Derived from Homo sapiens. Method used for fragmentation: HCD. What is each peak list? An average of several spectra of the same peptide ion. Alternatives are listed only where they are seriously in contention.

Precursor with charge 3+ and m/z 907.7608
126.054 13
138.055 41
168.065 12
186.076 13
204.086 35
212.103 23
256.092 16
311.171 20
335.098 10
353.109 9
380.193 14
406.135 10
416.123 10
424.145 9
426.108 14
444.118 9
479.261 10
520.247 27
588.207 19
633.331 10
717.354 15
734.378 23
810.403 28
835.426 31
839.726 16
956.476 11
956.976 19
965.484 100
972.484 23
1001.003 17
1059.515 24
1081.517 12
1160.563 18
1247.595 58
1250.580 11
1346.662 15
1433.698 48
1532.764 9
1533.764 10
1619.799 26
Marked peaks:
520.247	y6+
633.331	y7+
734.378	y8+
835.426	y9+
972.484	y10+
1059.515	y11+
1160.563	y12+
1247.595	y13+
1346.662	y14+
1433.698	y15+
717.354	y15++
1532.764	y16+
1619.799	y17+
810.403	y17++
965.484	y20++
1001.003	y21++
956.476	y20-H2O++
956.976	y20-NH3++
212.103	internal-PN
311.171	internal-PNV
1533.764	y16+ iso1
First choice: RMSGEC[Carbamidomethyl]APNVSVSVSTSHTTISGGGSR [confident, 99%]
Molecular formula: C107H181N37O42S2
Monoisotopic mass: 2720.2606 Da
Explained intensity: 66%
From protein: Keratin, type II cytoskeletal 1 (KRT1, P04264)
Protein positions: 492-518
Order taken from the database: R1-C6, P8-V10, S22-R27